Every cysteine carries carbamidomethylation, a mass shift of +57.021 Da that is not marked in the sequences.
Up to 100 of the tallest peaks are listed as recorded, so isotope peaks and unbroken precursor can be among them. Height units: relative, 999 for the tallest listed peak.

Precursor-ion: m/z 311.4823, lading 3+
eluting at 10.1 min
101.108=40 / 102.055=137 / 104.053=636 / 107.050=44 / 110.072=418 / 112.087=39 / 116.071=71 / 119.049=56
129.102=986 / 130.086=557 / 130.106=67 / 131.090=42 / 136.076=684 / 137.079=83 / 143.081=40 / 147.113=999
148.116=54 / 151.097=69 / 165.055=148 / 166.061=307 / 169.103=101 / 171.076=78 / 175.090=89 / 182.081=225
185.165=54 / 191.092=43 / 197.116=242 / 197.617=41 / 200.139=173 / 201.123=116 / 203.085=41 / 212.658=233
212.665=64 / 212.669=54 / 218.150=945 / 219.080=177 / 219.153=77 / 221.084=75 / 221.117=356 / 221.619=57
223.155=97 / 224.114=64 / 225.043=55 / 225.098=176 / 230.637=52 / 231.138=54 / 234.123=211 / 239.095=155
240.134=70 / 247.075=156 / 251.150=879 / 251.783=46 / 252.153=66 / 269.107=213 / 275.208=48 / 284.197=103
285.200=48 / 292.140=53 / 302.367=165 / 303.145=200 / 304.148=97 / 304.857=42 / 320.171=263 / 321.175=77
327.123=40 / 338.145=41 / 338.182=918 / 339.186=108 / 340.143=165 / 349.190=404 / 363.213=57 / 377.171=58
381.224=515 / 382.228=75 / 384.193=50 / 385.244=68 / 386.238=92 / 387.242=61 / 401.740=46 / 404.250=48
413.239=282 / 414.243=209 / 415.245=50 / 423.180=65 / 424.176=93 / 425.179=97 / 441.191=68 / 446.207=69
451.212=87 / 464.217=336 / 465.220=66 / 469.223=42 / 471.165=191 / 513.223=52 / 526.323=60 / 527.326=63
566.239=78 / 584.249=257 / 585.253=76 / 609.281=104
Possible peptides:
* IHSMDMAK (confidence 99%)
Elemental formula: C38H65N11O12S2
Mass error: -0.5 ppm
Matched intensity: 57%
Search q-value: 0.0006
Precursor neutral mass: 931.425 Da
Annotated peaks: 101.108: imm. K, 104.053: imm. M, 110.072: imm. H, 129.102: y1-H2O+, 130.086: y1-NH3+, 130.106: y1-H2O+ iso1, 131.090: y1-NH3+ iso1, 147.113: y1+, 148.116: y1+ iso1, 175.090: internal-MA-CO, 200.139: y2-H2O+, 201.123: y2-NH3+, 203.085: internal-MA, 218.150: y2+, 219.080: internal-SM, 219.153: y2+ iso1, 223.155: a2+, 225.098: internal-HS, 247.075: internal-MD, 251.150: b2+, 252.153: b2+ iso1, 320.171: b3-H2O+, 321.175: b3-H2O+ iso1, 338.182: b3+, 339.186: b3+ iso1, 349.190: y3+, 446.207: y4-H2O+, 451.212: b4-H2O+, 464.217: y4+, 465.220: y4+ iso1, 469.223: b4+, 471.165: internal-HSMD, 566.239: b5-H2O+, 584.249: b5+, 585.253: b5+ iso1

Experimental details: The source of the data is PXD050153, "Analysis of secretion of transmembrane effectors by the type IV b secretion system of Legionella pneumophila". The sample material stems from Legionella pneumophila. Cleaved with trypsin. Data were collected with HCD fragmentation on Q Exactive.